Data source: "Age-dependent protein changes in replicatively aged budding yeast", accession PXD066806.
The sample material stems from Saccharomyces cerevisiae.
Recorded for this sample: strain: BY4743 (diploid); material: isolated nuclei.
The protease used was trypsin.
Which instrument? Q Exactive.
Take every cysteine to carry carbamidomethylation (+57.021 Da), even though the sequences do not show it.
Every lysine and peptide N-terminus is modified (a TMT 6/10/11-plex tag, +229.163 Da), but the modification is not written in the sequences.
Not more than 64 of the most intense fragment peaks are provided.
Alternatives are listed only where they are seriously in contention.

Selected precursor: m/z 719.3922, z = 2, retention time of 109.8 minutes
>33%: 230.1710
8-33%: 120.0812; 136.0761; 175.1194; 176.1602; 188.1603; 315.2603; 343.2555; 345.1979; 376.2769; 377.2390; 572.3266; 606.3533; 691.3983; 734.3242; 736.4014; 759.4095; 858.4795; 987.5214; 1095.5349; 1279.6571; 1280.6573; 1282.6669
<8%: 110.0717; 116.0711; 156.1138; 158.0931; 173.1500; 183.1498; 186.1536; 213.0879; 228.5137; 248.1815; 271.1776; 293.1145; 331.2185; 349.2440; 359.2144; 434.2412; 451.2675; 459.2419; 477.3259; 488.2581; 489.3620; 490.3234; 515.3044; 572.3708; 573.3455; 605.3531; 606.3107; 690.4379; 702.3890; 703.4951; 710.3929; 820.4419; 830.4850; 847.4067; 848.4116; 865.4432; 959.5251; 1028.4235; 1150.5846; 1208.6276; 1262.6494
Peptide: LTEEGVEYLR
Assignment confidence: 99%
Modified residues: only the fixed ones | Elemental formula: C61[13C]4H105N14[15N]O21 | Calculated mass: 1436.7714 Da | Mass error: -1.1 ppm | Order taken from the database: T2-E3
Peak annotations:
136.0761	imm Y
158.0931	y1-NH3
175.1194	y1
230.1710	intact tag
271.1776	y2-NH3
315.2603	a1
343.2555	b1
434.2412	y3-NH3
451.2675	y3
573.3455	b3
702.3890	b4
710.3929	precursor-H2O++
736.4014	y6
759.4095	b5
830.4850	a6
848.4116	y7-NH3
858.4795	b6
865.4432	y7
959.5251	a7
987.5214	b7
1095.5349	y9
1150.5846	b8